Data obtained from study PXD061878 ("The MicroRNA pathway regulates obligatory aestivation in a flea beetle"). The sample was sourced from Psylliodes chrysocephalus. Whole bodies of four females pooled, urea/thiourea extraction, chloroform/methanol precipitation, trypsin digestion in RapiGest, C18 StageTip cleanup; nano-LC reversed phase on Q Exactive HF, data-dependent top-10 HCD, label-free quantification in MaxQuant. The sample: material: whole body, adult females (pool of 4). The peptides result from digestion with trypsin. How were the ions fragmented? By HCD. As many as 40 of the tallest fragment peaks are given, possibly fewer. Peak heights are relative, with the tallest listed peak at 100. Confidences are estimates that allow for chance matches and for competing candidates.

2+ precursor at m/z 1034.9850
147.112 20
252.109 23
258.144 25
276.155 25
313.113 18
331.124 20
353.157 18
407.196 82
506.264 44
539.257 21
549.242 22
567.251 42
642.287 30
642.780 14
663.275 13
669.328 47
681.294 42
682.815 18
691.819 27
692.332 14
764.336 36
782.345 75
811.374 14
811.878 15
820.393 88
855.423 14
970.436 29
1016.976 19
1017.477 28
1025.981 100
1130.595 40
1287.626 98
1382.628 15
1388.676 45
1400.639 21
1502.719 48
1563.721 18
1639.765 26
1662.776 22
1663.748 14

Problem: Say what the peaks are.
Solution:
m/z 147.11: y1
m/z 276.16: y2
m/z 407.20: y3
m/z 506.26: y4
m/z 669.33: y5
m/z 855.42: y7
m/z 1287.63: y11
m/z 1388.68: y12
m/z 1502.72: y13
m/z 1639.77: y14
m/z 820.39: y14 2+
m/z 331.12: b3
m/z 567.25: b5
m/z 681.29: b6
m/z 782.35: b7
m/z 1400.64: b13
m/z 1662.78: b15
m/z 258.14: y2-H2O
m/z 811.88: y14-NH3 2+
m/z 313.11: b3-H2O
m/z 549.24: b5-H2O
m/z 764.34: b7-H2O
m/z 642.29: b12-H2O 2+
m/z 642.78: b12-NH3 2+
m/z 1382.63: b13-H2O
m/z 691.82: b13-H2O 2+
m/z 539.26: a5
m/z 1025.98: precursor-H2O 2+
m/z 252.11: int. HN
m/z 353.16: int. HNT

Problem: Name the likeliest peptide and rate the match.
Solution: ENSVHNTPSTFSVYVMEK (99%)